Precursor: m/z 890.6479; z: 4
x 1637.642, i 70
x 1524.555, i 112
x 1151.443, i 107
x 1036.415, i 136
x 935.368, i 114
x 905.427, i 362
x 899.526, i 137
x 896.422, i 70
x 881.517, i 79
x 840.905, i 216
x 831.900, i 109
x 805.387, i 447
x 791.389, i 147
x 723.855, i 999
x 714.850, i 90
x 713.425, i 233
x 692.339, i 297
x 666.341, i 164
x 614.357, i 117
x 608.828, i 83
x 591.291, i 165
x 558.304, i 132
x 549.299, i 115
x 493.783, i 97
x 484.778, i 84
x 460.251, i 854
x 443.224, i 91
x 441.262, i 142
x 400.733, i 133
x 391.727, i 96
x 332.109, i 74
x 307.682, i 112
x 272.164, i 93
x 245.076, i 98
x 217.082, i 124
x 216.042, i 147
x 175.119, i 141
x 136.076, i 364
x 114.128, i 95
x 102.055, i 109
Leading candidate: (+304.21)-THAVSVSETDDYAEIIDEEDTY(+79.97)TMPSTR
Reliability: secure
Also possible: -
Modified residues: a TMTpro tag on the N-terminus and phosphorylation on Y22 | Elemental formula: C141[13C]7H229N34[15N]2O61PS | Theoretical neutral mass: 3558.5558 Da | Precursor mass error: +1.9 ppm | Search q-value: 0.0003 | From protein: Focal adhesion kinase 1 (PTK2, Q05397) | Location: 386-413
Annotation: 723.855 = b11++; 460.251 = y4; 805.387 = b12++; 136.076 = Imm-Y; 905.427 = b14++; 692.339 = y6; 713.425 = b4; 840.905 = b13++; 591.291 = y5; 666.341 = b10++; 216.042 = Imm-Y(ph); 441.262 = b6-H2O++; 175.119 = y1; 899.526 = b6; 1036.415 = y8; 400.733 = b5++; 558.304 = b8++; 217.082 = internal SE; 614.357 = b3; 549.299 = b8-H2O++; 935.368 = y7; 1524.555 = y12; 307.682 = b3++; 831.900 = b13-H2O++; 102.055 = Imm-E; 1151.443 = y9; 245.076 = internal DE; 493.783 = b7++; 391.727 = b5-H2O++; 272.164 = b2++; 443.224 = y4-NH3; 714.850 = b11-H2O++; 484.778 = b7-H2O++; 608.828 = b9++; 881.517 = b6-H2O; 332.109 = internal TDD; 896.422 = b14-H2O++; 1637.642 = y13

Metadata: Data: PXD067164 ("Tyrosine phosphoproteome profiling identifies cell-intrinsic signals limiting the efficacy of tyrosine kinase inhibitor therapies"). The sample under study is from Homo sapiens. Conditions of this sample: material: cultured cancer cells; medium: RPMI-1640 with 10% FBS; extract: phosphotyrosine peptide immunoprecipitation then Fe-NTA enrichment. Digestion: trypsin. Precursors were fragmented using HCD; instrument: Orbitrap Exploris 480.